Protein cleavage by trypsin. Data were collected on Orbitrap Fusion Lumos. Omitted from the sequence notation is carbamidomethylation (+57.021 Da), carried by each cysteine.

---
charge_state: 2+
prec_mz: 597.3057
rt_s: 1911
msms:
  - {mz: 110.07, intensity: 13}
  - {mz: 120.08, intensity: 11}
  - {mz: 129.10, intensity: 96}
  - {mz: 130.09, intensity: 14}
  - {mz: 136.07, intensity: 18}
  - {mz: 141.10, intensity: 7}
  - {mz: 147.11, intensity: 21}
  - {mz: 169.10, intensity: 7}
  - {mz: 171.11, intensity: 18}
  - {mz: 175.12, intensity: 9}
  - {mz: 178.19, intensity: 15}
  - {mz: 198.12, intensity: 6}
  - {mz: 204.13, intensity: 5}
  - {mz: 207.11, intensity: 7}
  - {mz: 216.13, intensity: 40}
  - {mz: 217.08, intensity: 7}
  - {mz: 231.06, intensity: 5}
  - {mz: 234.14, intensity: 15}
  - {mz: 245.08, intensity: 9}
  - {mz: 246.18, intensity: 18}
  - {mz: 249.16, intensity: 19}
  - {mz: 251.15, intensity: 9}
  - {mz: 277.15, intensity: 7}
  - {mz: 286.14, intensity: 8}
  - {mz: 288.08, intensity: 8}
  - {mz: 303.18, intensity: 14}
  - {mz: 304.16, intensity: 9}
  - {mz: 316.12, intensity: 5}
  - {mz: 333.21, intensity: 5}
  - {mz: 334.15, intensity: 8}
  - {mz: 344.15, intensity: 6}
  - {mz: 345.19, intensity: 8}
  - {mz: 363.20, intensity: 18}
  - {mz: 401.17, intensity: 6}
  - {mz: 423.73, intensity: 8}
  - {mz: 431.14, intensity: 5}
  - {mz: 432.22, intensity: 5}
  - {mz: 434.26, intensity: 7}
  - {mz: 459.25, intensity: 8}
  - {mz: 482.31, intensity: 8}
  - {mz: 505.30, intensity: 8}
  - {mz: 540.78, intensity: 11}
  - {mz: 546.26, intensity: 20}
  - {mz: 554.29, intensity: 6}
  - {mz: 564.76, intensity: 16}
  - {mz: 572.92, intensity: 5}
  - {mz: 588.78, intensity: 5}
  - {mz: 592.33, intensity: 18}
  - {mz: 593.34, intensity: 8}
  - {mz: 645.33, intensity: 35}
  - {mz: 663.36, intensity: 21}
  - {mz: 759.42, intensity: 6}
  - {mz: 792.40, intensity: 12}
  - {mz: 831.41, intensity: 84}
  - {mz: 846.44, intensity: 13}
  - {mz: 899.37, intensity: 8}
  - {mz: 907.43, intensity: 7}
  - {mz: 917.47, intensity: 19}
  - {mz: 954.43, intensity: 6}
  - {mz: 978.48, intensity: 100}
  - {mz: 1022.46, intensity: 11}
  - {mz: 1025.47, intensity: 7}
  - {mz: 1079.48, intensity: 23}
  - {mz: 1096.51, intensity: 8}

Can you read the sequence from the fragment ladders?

The uncharged mass of the precursor at m/z 597.3057 (2+) is 1192.597 Da.

In the y series, reading runs from the C-terminus and begins at water plus a proton (19.018):
y1 175.12: +156.10 = R
y2 303.18: +128.06 = Q
y3 432.22: +129.04 = E
y4 546.26: +114.04 = N
y5 645.33: +99.07 = V
y6 831.41: +186.08 = W
y7 978.48: +147.07 = F
MH+ exceeds the last y ion by 215.12, corresponding to a gap (could be K + S, in either order)

In the b series, reading runs from the N-terminus and begins at a proton (1.007):
b2 216.13: +215.12 = a gap (could be K + S, in either order)
b3 363.20: +147.07 = F

The steps fix [gap 215.12]FWVNEQR, where a mass stands for residues that they leave open.

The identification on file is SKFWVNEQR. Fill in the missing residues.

- SK: calculated 215.127, observed 215.12
Peptide mass: 1192.599 Da (calculated).

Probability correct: 99%
Assigned peaks: immonium F at 120.08, y1 at 175.12, b2-H2O at 198.12, b2 at 216.13, y2 at 303.18, b3-H2O at 345.19, b3 at 363.20, y3 at 432.22, y4 at 546.26, y5 at 645.33, y6 at 831.41, y7 at 978.48